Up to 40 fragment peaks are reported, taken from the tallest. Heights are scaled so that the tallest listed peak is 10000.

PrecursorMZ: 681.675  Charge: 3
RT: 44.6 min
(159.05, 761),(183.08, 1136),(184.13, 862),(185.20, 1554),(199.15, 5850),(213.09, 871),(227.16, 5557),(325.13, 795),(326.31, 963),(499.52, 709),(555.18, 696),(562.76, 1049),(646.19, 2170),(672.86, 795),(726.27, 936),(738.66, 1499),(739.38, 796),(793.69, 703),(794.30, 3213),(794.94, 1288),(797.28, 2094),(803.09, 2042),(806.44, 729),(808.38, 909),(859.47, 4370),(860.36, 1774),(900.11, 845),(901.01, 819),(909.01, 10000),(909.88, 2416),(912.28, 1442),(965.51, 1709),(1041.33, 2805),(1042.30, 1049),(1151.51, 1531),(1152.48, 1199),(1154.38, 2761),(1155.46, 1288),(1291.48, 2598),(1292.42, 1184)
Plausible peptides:
1. ILVIQNAHLEDAGNYNCR: high, 99%
Formula: C87H139N27O28S
Calculated monoisotopic mass: 2042.0004 Da
Cleavages seen: 12 of 17
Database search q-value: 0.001
Protein match: Titin (TTN, Q8WZ42)
Protein positions: 13445-13462
Observed mass: 2042.003 Da
Order not shown by the fragments: N6-A7, G13-N14, Y15-R18
Marked peaks: y16²⁺ at 909.01; a2 at 199.15; b2 at 227.16; y15²⁺ at 859.47; y9 at 1041.33; y10 at 1154.38; y11 at 1291.48; y11²⁺ at 646.19; y7 at 797.28; y14²⁺ at 803.09; y17²⁺ at 965.51; y13²⁺ at 738.66; y8 at 912.28; y10 M+1 at 1155.46; y11 M+1 at 1292.42; y9 M+1 at 1042.30; b3 at 326.31; y6 at 726.27; y12-H2O²⁺ at 672.86; y14-H2O²⁺ at 793.69; y4 at 555.18

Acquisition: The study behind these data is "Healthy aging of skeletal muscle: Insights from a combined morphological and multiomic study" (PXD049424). The biological source of the sample is Homo sapiens. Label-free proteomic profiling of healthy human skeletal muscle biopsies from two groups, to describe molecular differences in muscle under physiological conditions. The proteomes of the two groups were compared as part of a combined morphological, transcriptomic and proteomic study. Recorded for this sample: material: skeletal muscle biopsy; clinical group: healthy (no neuromuscular disorder); extract: whole tissue protein lysate, tryptic digest. Proteins were subjected to digestion with trypsin. Run on Orbitrap Fusion Lumos, fragmented with HCD. Fragment m/z values are accurate only to about 0.5.